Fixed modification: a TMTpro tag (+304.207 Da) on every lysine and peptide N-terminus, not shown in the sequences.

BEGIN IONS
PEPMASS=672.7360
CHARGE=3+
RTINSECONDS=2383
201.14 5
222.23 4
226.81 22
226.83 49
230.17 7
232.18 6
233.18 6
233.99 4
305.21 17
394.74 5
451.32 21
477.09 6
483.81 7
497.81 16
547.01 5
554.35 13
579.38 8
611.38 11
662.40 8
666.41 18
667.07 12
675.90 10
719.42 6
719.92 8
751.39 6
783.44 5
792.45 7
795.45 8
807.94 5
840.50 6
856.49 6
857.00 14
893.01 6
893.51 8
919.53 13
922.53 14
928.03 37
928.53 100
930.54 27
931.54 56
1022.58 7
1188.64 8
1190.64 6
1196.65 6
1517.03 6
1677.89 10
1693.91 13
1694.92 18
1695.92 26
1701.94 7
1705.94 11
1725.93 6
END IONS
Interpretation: QKEINESQK - 99%
Modified residues: only the fixed ones; Formula: C69[13C]21H153N17[15N]6O27; Monoisotopic mass: 2015.1833 Da; Backbone bonds with an ion: 6 of 8; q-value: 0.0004; Source protein: Hypthetical protein (Bd2100, Q6MLB4); Position in protein: 118-126; Species: Bdellovibrio bacteriovorus; Observed mass: 2015.186 Da
Identified fragments: cleaved tag 305.21; y1 451.32; b3^2 497.81; b4^2 554.35; y2 579.38; b5^2 611.38; y3 666.41; precursor-NH3^3 667.07; b6^2 675.90; b7^2 719.42; b7^2+i 719.92; b8^2 783.44; y4 795.45; y6 1022.58

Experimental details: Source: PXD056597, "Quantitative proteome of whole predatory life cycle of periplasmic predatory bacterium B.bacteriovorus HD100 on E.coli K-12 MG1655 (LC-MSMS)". The specimen is from Bdellovibrio bacteriovorus HD100. Recorded for this sample: strain: HD100 and K-12 MG1655; material: cell pellet; genotype: wild type; medium: Ca/HEPES buffer. Enzyme: trypsin. Acquisition was done on Orbitrap Fusion Lumos.